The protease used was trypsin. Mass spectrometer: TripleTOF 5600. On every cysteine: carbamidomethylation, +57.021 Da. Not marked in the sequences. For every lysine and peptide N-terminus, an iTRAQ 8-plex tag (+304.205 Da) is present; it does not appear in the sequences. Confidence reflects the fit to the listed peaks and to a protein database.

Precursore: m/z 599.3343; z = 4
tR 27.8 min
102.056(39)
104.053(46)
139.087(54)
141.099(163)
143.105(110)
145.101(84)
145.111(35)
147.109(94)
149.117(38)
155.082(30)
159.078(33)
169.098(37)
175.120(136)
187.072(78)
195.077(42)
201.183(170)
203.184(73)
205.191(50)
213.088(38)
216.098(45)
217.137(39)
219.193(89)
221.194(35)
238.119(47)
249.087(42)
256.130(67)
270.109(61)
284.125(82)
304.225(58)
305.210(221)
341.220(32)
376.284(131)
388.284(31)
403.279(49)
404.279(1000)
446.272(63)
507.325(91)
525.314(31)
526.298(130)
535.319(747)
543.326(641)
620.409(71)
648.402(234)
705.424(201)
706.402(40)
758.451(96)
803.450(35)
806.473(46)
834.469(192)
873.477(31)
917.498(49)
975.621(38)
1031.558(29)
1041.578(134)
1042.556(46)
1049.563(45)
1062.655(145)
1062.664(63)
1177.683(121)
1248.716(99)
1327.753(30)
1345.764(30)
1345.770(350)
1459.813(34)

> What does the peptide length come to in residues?
17 residues long.

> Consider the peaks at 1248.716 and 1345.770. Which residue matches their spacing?
Gap 97.054: proline (P), residue mass 97.053.

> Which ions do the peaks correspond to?
y1 = 175.12; y4 = 446.27; y5 = 543.33; y6 = 975.62; y7 = 1062.66; y8 = 1177.68; y9 = 1248.72; y10 = 1345.77; y11 = 1459.81; b1 = 404.28; b2 = 535.32; b3 = 648.40; b4 = 705.42; b5 = 834.47; b7 = 1049.56; y5-H2O = 525.31; y5-NH3 = 526.30; y10-H2O = 1327.75; b6-H2O = 917.50; b7-H2O = 1031.56; a1 = 376.28; a2 = 507.33; a3 = 620.41; a5 = 806.47; internal PG = 155.08; internal GT = 159.08; internal PA = 169.10; internal GE = 187.07; internal TN = 216.10; internal PGT-H2O = 238.12; internal PGT = 256.13; internal PAD = 284.13; internal ADSK = 706.40; internal PADSK = 803.45; E immonium = 102.06; M immonium = 104.05; whole tag = 305.21

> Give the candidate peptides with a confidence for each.
VMLGETNPADSKPGTIR
Estimated confidence: 99%
Could also be: none found

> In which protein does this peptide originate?
Nucleoside diphosphate kinase A (Nme1, P15532), residues 89 to 105; the same sequence is also encoded elsewhere (other genes: 3).

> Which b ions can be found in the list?
b1, b2, b3, b4, b5 and b7.

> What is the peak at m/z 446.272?
The ion at m/z 446.272 is y4, corresponding to the last 4 residues (GTIR), charge 1+.